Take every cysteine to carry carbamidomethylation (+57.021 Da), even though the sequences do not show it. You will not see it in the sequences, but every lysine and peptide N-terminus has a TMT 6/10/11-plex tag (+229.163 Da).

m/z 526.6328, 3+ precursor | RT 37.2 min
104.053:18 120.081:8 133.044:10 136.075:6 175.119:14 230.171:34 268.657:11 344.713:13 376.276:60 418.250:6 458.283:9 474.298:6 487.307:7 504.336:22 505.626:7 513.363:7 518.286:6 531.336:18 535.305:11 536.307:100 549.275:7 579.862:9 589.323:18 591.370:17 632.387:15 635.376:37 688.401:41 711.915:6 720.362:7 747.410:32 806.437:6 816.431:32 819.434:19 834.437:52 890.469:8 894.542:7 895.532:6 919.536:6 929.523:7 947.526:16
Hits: {"VEMVMAPSQK": "secure, 99%"}
Formula: C63[13C]8H122N14[15N]2O19S2
Precursor error: +2.7 ppm
Backbone bonds with an ion: 7 of 9
Protein match: Kinectin 1 (Ktn1, A0A8I6A4W2)
Protein positions: 181-190
Observed mass: 1576.877 Da
Order not shown by the fragments: V1-E2, V4-M5
Peak annotations: 104.053 [imm M]; 230.171 [cleaved tag]; 344.713 [y4(2+)]; 376.276 [y1]; 458.283 [b2]; 487.307 [y2-NH3]; 504.336 [y2]; 589.323 [b3]; 591.370 [y3]; 819.434 [b5]; 890.469 [b6]

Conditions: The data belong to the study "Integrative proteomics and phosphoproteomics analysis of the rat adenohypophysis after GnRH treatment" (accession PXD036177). In terms of species, the sample is from Rattus norvegicus. The proteins underwent trypsin digestion. Acquired on Q Exactive HF with HCD.